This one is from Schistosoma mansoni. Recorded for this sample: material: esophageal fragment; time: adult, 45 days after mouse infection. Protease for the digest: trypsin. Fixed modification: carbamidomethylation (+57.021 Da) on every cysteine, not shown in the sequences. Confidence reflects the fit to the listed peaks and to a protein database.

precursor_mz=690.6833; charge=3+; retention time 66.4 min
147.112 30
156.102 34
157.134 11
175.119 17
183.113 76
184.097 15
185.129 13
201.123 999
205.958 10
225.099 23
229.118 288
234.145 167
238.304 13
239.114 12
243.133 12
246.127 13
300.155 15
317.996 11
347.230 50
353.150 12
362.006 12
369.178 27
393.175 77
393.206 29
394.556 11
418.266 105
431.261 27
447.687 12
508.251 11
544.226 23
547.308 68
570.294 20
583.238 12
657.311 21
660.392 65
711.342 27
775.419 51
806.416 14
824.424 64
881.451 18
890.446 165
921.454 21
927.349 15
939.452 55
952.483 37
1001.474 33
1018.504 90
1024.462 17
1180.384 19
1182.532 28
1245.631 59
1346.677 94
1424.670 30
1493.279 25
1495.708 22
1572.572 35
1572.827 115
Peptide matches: {"DLASLSHTNLQDDLEALSK": "confident"}
Modifications: none
Formula: C87H144N24O34
Theoretical neutral mass: 2069.0277 Da
Error: +0.2 ppm
Share of listed intensity explained: 72%
Cleavages seen: 14 of 18
Source protein: MICOS complex subunit MIC60 (A0A3Q0KGG3)
Neutral mass: 2069.028 Da
Assigned peaks: 201.123 -> a2; 229.118 -> b2; 234.145 -> y2; 890.446 -> y8; 418.266 -> y4; 1346.677 -> y12; 1018.504 -> y9; 547.308 -> y5; 660.392 -> y6; 1245.631 -> y11; 939.452 -> b9; 775.419 -> y7; 347.230 -> y3; 1001.474 -> y9-NH3; 147.112 -> y1; 369.178 -> b4-H2O; 225.099 -> int(SH); 300.155 -> b3; 185.129 -> int(LA); 243.133 -> int(LE); 239.114 -> int(HT); 157.134 -> int(LA-CO)